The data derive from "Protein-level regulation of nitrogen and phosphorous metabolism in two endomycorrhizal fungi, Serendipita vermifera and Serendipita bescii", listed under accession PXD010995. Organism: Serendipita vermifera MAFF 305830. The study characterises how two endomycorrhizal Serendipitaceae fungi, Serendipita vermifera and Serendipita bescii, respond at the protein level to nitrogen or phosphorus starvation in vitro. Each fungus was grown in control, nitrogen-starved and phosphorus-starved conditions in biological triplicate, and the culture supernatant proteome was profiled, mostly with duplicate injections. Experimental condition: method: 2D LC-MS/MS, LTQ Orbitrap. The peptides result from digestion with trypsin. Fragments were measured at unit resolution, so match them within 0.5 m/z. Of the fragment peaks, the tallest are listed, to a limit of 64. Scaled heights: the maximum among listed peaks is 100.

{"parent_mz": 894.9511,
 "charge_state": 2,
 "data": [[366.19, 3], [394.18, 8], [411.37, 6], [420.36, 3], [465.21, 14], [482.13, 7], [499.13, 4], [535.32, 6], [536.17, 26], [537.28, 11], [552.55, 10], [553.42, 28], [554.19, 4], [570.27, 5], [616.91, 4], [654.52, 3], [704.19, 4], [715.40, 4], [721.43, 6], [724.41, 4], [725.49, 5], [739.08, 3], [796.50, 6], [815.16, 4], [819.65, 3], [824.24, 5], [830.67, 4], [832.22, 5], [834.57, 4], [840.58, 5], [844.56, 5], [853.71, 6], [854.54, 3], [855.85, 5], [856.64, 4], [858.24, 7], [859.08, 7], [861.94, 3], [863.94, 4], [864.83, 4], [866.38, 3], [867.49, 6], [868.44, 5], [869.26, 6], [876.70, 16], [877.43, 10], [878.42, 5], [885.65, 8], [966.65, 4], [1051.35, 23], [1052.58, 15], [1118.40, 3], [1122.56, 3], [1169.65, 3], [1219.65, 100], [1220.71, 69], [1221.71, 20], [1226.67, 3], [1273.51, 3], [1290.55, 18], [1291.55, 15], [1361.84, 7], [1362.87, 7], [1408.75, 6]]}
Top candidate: AAGNNAAPAPSAAASSVAYK, near certain
Mods: none
Elemental formula: C76H121N23O27
Precursor error: +4.1 ppm
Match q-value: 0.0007
Species: Serendipita vermifera
Neutral mass: 1787.888 Da
Residues the ladder does not order: A1-N5, P10-S11, S15-V17, A18-K20
Fragment ions: y13 at 1219.65, y13 isotope at 1220.71, y11 at 1051.35, y14 at 1290.55, y15 at 1361.84, y15 isotope at 1362.87, b6-17 at 482.13, b17 at 1408.75, b5-17 at 411.37, y8 at 796.50, y9 at 867.49, b9-17 at 721.43, b7 at 570.27, y7 at 725.49, b6 at 499.13, y6 at 654.52, y12 at 1122.56